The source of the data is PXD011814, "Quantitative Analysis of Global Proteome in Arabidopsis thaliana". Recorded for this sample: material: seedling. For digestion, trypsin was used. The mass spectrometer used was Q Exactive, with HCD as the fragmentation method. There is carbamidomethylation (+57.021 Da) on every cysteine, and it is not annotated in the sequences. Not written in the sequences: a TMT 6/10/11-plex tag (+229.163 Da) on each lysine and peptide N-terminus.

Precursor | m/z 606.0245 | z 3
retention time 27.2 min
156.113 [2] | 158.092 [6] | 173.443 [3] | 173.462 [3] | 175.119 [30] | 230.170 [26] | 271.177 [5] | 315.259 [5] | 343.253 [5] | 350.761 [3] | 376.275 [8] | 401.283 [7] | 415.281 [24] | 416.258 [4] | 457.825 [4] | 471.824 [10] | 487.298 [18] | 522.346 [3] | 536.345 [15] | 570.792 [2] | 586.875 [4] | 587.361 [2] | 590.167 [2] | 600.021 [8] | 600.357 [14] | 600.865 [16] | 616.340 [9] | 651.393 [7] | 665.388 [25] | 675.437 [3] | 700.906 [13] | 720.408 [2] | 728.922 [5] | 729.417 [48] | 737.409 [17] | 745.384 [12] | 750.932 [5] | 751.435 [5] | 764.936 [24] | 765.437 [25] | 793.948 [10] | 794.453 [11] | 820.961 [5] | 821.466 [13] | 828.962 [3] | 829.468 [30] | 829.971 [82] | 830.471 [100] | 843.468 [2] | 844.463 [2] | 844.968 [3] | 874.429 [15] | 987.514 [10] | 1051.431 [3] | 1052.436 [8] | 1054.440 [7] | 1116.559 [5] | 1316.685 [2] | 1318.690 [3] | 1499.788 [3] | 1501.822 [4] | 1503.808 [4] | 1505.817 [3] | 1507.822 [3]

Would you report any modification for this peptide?
No reportable modification.

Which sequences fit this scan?
IKEIEEEAGALR
Confidence: firm

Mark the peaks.
| m/z | ion |
|---|---|
| 158.092 | y1-NH3 |
| 175.119 | y1 |
| 230.170 | tag ion |
| 271.177 | y2-NH3 |
| 315.259 | a1 |
| 343.253 | b1 |
| 350.761 | b2++ |
| 415.281 | b3++ |
| 416.258 | y4 |
| 471.824 | b4++ |
| 487.298 | y5 |
| 536.345 | b5++ |
| 600.021 | parent-H2O+++ |
| 600.357 | parent-H2O+++ M+1 |
| 600.865 | b6++ |
| 616.340 | y6 |
| 665.388 | b7++ |
| 700.906 | b8++ |
| 720.408 | b9-H2O++ |
| 729.417 | b9++ |
| 737.409 | y11++ |
| 745.384 | y7 |
| 764.936 | b10++ |
| 765.437 | b10++ M+1 |
| 874.429 | y8 |
| 987.514 | y9 |
| 1116.559 | y10 |

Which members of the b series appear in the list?
b1, b2, b3, b4, b5, b6, b7, b8, b9 and b10.

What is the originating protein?
Polyadenylate-binding protein 1 (PABN1, Q93VI4), residues 61 to 72; number of other genes with the same peptide: 1.

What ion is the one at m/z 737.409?
The peak at m/z 737.409 comes from y11++, that is, the last 11 residues (KEIEEEAGALR), charge 2+.

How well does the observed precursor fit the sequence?
Error in ppm: +0.5 (calculated m/z 606.0242).